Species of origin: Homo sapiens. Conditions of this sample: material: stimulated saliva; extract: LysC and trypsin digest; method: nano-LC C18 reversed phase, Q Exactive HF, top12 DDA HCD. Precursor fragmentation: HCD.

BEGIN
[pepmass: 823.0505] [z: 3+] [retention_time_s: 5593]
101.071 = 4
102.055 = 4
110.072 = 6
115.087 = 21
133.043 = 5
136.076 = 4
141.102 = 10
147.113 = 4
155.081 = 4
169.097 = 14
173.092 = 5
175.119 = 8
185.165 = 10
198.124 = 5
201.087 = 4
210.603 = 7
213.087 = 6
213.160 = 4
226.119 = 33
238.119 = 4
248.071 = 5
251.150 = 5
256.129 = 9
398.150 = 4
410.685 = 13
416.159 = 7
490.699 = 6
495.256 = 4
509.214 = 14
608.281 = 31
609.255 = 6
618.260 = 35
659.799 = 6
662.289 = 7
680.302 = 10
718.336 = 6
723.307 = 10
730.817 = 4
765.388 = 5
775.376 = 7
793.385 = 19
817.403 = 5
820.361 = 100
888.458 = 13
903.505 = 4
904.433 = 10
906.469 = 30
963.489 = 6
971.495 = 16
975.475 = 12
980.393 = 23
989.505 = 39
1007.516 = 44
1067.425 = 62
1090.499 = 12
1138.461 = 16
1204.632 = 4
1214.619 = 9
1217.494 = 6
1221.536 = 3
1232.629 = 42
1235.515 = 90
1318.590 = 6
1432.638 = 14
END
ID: EAEGGVHLLTPQPASC[Carbamidomethyl]PDVSSC[Carbamidomethyl]R (confidence 99%)
PTMs: carbamidomethylation on C16 and carbamidomethylation on C22
Formula: C101H163N31O37S2
Share of listed intensity explained: 83%
Bonds covered: 14 of 22
Source protein: Mucin-5B (MUC5B, Q9HC84)
Protein positions: 5619-5641
Species: Homo sapiens
Measured neutral mass: 2466.130 Da
Residues whose order the peaks leave open: E1-A2, E3-H7, P11-Q12, S20-C22
Identified fragments: Imm-Q (101.071), a1 (102.055), Imm-H (110.072), Imm-C(cam) (133.043), PA-28 internal (141.102), PA internal (169.097), a2 (173.092), y1 (175.119), PQ-28 internal (198.124), b2 (201.087), PD internal (213.087), PQ internal (226.119), PAS-18 internal (238.119), SC[Carbamidomethyl] internal (248.071), HL internal (251.150), PAS internal (256.129), y7(2+) (410.685), PASC[Carbamidomethyl] internal (416.159), y8(2+) (490.699), b10-18(2+) (495.256), y4 (509.214), y5 (608.281), y11-18(2+) (609.255), y11(2+) (618.260), b7-18 (662.289), b7 (680.302), y6 (723.307), y13(2+) (730.817), a8 (765.388), b8-18 (775.376), b8 (793.385), y7 (820.361), b9-18 (888.458), b9 (906.469), y8 (980.393), b10-18 (989.505), b10 (1007.516), y9 (1067.425), y10 (1138.461), a12 (1204.632), b12-18 (1214.619), y11-18 (1217.494), b12 (1232.629), y11 (1235.515)